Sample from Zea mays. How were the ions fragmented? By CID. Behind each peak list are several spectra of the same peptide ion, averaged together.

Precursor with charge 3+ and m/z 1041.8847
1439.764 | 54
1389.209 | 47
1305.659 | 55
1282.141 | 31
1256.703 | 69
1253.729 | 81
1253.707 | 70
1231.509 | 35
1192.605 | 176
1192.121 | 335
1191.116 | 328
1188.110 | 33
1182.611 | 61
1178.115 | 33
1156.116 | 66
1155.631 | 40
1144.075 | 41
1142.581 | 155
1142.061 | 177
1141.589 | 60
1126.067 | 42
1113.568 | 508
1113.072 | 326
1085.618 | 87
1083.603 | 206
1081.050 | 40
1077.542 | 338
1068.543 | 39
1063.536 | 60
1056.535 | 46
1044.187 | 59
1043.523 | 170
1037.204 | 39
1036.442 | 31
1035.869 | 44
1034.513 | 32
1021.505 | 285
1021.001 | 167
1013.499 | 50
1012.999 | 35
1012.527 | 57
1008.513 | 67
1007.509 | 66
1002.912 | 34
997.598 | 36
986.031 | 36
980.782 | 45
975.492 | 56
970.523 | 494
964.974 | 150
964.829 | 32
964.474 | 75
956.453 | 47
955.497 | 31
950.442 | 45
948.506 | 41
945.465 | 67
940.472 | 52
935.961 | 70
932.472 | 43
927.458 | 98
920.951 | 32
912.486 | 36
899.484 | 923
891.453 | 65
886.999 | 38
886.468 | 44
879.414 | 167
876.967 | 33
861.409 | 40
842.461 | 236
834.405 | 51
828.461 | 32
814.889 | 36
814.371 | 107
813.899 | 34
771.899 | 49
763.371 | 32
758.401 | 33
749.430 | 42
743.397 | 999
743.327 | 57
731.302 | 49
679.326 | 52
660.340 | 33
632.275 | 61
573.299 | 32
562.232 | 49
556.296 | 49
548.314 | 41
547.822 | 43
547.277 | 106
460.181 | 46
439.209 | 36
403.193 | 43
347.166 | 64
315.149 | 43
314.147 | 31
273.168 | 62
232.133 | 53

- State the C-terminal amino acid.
  Arginine, written R.

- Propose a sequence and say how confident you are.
  MSIAPENAPSKPEYLEIGIIAGVPVSIN[+0.9840]GR
Chance of being right: 99%

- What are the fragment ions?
  - 232.133: y2
- 314.147: b3-H2O
- 347.166: y3
- 403.193: b4
- 547.277: y5
- 743.327: b7
- 743.397: y7
- 814.371: b8
- 814.889: b15^2+
- 842.461: y8
- 879.414: b16^2+
- 886.468: y17^2+
- 899.484: y9
- 927.458: b17-NH3^2+
- 935.961: b17^2+
- 964.474: b18^2+
- 964.974: b18^2+ iso1
- 970.523: y10
- 1021.001: b19^2+
- 1021.505: b19^2+ iso1
- 1035.869: precursor-H2O^3+
- 1068.543: b20-H2O^2+
- 1077.542: b20^2+
- 1083.603: y11
- 1113.072: b21^2+
- 1113.568: b21^2+ iso1
- 1141.589: b22^2+
- 1155.631: y22^2+
- 1156.116: y22^2+ iso1
- 1182.611: b23-NH3^2+
- 1191.116: b23^2+
- 1253.729: y13
- 1389.209: b27^2+

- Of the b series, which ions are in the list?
  b4, b7, b8, b15, b16, b17, b18, b19, b20, b21, b22, b23 and b27.

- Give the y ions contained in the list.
  y2, y3, y5, y7, y8, y9, y10, y11, y13, y17 and y22.